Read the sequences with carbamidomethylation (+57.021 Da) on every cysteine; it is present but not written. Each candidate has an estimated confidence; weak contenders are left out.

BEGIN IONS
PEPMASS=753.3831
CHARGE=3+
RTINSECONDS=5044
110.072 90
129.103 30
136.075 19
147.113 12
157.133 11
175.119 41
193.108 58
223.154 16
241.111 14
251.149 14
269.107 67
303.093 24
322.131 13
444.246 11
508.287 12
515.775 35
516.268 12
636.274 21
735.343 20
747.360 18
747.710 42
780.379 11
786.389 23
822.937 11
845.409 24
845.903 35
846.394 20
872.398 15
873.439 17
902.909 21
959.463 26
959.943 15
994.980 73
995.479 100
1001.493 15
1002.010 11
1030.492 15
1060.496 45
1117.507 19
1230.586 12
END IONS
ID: KSLDKDPMLLSGTHVMEGSGR (confidence 90%)
PTMs: none; Chemical formula: C94H160N28O32S2; Monoisotopic mass: 2257.1195 Da; Matched intensity: 28%; Bond coverage: 9 of 20; Protein match: Plasma membrane calcium-transporting ATPase 4 (ATP2B4, P23634); Location: 248-268; Organism: Homo sapiens; Neutral mass: 2257.127 Da; Order not shown by the fragments: K1-D4, K5-D6, P7-L9, G12-T13, M16-G20
Peak annotations: imm. H at 110.072, y1 at 175.119, b4 at 444.246, y6 at 636.274, y7 at 735.343, parent-NH3+++ at 747.710, y15++ at 786.389, y8 at 872.398, y10 at 1030.492, y11 at 1117.507, y12 at 1230.586

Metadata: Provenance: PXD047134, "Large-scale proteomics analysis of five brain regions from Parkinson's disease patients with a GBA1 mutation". The sample analysed here came from Homo sapiens. Conditions of this sample: material: brain tissue; clinical group: idiopathic Parkinson's disease. Proteolysis: trypsin. Instrument: Q Exactive HF (fragmentation by HCD).